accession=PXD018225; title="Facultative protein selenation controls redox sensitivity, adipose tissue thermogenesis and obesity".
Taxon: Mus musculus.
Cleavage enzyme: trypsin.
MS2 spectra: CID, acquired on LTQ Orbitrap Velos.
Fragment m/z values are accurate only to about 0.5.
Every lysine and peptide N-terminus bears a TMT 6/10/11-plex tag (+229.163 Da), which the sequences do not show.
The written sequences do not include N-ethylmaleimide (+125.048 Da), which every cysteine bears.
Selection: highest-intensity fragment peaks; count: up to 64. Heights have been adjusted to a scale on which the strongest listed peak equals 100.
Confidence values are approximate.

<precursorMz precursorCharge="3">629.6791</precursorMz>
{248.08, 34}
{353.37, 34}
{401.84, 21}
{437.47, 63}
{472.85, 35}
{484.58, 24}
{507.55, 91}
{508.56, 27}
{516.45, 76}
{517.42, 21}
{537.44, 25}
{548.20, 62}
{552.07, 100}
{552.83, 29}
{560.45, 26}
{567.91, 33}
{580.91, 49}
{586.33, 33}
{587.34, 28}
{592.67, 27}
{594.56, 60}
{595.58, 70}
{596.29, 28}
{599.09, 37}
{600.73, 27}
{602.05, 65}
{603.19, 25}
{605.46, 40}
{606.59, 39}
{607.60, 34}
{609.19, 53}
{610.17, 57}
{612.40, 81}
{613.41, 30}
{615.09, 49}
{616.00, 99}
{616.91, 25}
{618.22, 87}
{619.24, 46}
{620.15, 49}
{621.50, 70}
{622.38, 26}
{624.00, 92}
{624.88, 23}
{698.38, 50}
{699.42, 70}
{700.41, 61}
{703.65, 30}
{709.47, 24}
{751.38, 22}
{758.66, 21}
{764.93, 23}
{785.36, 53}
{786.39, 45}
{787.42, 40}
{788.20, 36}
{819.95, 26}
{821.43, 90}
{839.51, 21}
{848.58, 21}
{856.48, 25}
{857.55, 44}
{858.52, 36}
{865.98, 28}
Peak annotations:
* 698.38 = y(6)
* 785.36 = y(7)
* 856.48 = y(8)
* 516.45 = b(9)^2+
* 552.07 = b(10)^2+
* 595.58 = b(11)^2+
* 624.00 = precursor-18^3+
Likeliest peptide: SPPPPPASAASPPESLR - 90%
Formula: C81[13C]4H136N21[15N]O26 | Calculated monoisotopic mass: 1886.0101 Da | Mass error: +2.9 ppm | Cleavages seen: 3 of 16 | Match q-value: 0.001